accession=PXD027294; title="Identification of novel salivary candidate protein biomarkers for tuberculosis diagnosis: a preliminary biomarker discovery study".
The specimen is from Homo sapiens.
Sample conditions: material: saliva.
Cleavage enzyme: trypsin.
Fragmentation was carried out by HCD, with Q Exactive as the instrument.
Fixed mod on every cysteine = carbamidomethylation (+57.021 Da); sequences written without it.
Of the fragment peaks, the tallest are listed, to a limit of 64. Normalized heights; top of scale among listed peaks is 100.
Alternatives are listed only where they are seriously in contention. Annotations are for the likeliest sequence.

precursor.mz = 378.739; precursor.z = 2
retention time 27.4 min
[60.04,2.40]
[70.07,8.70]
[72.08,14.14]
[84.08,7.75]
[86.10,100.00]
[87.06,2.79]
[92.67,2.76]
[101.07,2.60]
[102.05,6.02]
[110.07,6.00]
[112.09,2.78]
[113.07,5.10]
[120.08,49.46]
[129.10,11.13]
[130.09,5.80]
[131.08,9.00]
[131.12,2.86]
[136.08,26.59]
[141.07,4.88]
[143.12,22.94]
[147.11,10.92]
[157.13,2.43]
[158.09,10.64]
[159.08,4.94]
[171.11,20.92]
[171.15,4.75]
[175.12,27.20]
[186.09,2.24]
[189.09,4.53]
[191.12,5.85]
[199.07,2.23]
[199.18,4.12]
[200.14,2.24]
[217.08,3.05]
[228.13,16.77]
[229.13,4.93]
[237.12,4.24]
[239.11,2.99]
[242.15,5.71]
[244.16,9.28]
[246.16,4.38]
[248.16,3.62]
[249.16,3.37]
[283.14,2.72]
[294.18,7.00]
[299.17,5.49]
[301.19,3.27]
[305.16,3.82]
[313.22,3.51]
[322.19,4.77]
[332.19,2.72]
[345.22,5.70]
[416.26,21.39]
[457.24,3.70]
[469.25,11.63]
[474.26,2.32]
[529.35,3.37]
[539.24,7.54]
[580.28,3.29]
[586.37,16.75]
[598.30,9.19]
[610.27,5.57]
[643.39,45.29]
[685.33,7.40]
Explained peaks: L/I immonium (86.10), y_7 (643.39), y_1 (175.12), a_2 (143.12), y_4 (416.26), b_2 (171.11), b_3 (228.13), y_6 (586.37), V immonium (72.08), y_1-NH3 (158.09), internal GLA (242.15), y_3 (345.22), internal GGLA (299.17), y_2-NH3 (229.13), y_2 (246.16), y_5 (529.35), R-NH3 immonium (112.09), a_3 (200.14)
Proposed sequence: LGGLAVAR (confidence 99%)
Mods: none
Chemical formula: C33H61N11O9
Bonds covered: 7 of 7
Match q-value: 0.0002
From protein: Transgelin-2 (TAGLN2, P37802)
Observed mass: 755.463 Da
Specificity: one end was not made by the enzyme
Order not fixed by the main ion series: none